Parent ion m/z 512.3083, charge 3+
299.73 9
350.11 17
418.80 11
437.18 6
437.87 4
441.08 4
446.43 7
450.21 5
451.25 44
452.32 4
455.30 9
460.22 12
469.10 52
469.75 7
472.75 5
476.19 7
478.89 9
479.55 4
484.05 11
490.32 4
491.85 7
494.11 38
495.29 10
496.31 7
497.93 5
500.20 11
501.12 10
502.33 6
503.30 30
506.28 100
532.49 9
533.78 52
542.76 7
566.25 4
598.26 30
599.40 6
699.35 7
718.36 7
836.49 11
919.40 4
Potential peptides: {"(+304.21)-FVDGLTFK(+304.21)": 0.95}
Chemical formula: C61[13C]14H117N11[15N]4O18
Mass error: -1.4 ppm
Bonds covered: 3 of 7
From protein: Putative helicase MOV-10 (Mov10, P23249)
Protein positions: 438-445
Species: Mus musculus
Precursor neutral mass: 1533.903 Da
Residues whose order the peaks leave open: F1-L5
Peak labels: 506.28 [precursor-H2O(3+)], 469.10 [b6(2+)], 451.25 [y1], 598.26 [y2], 350.11 [y3(2+)], 460.22 [b6-H2O(2+)], 418.80 [b5(2+)], 836.49 [b5], 299.73 [y2(2+)], 699.35 [y3], 599.40 [y2 isotope]

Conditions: The sample derives from Mus musculus. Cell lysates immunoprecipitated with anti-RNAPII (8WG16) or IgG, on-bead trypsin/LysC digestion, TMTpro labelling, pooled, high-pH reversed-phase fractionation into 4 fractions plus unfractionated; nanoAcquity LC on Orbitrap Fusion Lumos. Recorded for this sample: strain: E14 embryonic stem cells, DPY30-mAID; material: cells; extract: immunoprecipitate; mixed conditions: vehicle (DMSO) 0 h and auxin 8 h; anti-RNA polymerase II and IgG control pull-downs. Digestion protease: trypsin. Instrument: Orbitrap Fusion Lumos, CID. Expect fragment mass errors of up to 0.5 m/z.